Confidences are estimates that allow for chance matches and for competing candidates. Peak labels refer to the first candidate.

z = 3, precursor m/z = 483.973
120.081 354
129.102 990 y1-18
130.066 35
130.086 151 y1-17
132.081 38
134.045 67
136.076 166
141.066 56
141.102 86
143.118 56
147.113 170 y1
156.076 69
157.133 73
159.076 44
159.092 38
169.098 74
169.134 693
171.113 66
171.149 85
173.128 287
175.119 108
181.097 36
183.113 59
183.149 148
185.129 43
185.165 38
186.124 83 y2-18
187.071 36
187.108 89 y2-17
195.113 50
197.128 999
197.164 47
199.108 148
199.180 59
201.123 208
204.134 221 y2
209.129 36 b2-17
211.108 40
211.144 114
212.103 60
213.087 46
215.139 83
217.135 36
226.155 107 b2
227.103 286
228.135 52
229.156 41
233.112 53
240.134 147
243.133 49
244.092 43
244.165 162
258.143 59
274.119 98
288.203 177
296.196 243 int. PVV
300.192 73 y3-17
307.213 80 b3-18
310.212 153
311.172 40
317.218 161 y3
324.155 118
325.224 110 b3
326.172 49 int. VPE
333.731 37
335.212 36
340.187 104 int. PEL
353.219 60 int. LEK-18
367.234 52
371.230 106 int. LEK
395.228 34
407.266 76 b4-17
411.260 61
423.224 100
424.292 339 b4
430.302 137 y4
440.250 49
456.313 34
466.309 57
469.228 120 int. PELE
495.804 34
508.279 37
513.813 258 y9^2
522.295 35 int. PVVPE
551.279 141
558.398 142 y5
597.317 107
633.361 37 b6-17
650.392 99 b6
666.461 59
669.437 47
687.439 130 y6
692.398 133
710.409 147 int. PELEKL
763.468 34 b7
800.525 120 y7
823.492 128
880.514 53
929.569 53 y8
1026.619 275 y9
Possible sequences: {"KPVVPELEKLLGK": "confident"}
Monoisotopic mass: 1448.8967 Da; Explained intensity: 40%; Bond coverage: 11 of 12; Precursor neutral mass: 1448.897 Da; Specificity: one end was not made by the enzyme; Order not shown by the fragments: K1-P2

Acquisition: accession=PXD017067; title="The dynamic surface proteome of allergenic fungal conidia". Conditions of this sample: organism: Alternaria alternata; material: resting conidia. Proteins were subjected to digestion with trypsin. Acquired on Q Exactive.